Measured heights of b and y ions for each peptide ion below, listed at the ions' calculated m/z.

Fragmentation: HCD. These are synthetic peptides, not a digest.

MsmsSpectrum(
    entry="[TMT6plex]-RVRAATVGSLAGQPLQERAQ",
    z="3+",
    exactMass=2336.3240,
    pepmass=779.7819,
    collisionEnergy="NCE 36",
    Mz=[147.0764, 218.1135, 321.2241, 356.7426, 374.2146, 386.2713, 392.2612, 421.2299, 442.7850, 485.2592, 492.3192, 503.2572, 520.8300, 564.3459, 620.8880, 631.3158, 656.4066, 684.9173, 744.3999, 748.9466, 797.4730, 841.4526, 854.0150, 918.0443, 969.5112, 976.5372, 982.5656, 1026.5327, 1097.5698, 1210.6538, 1297.6859, 1354.7074],
    intensity=[11, 7, 5, 3, 20, 4, 3, 13, 5, 3, 4, 11, 7, 19, 23, 21, 20, 40, 16, 61, 7, 100, 12, 7, 8, 5, 9, 36, 25, 5, 4, 7],
    ann=["y1", "y2", "b3^2", "b4^2", "y3", "b1", "b5^2", "y7^2", "b6^2", "y8^2", "b7^2", "y4", "b8^2", "b9^2", "b10^2", "y5", "b11^2", "b12^2", "y6", "b13^2", "b14^2", "y7", "b15^2", "b16^2", "y8", "y19^2", "b17^2", "y9", "y10", "y11", "y12", "y13"]
)

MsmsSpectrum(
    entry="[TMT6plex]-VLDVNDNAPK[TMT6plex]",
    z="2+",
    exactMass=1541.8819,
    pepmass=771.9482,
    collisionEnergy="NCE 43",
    Mz=[329.2386, 376.2757, 442.3227, 473.3285, 544.3656, 557.3496, 656.4180, 658.4086, 770.4610, 773.4355, 885.4879, 887.4784, 986.5468, 999.5308, 1070.5680, 1101.5737, 1214.6578],
    intensity=[71, 24, 21, 100, 12, 85, 10, 13, 5, 3, 18, 4, 3, 11, 4, 1, 1],
    ann=["b1", "y1", "b2", "y2", "y3", "b3", "b4", "y4", "b5", "y5", "b6", "y6", "y7", "b7", "b8", "y8", "y9"]
)

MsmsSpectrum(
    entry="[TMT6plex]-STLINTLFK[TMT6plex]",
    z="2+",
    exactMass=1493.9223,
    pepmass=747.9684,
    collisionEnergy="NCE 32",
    Mz=[317.2022, 376.2757, 418.2499, 523.3442, 531.3340, 636.4282, 644.4180, 737.4759, 758.4610, 851.5188, 859.5087, 964.6029, 972.5927],
    intensity=[50, 75, 50, 75, 75, 25, 75, 25, 25, 100, 25, 50, 50],
    ann=["b1", "y1", "b2", "y2", "b3", "y3", "b4", "y4", "b5", "y5", "b6", "y6", "b7"]
)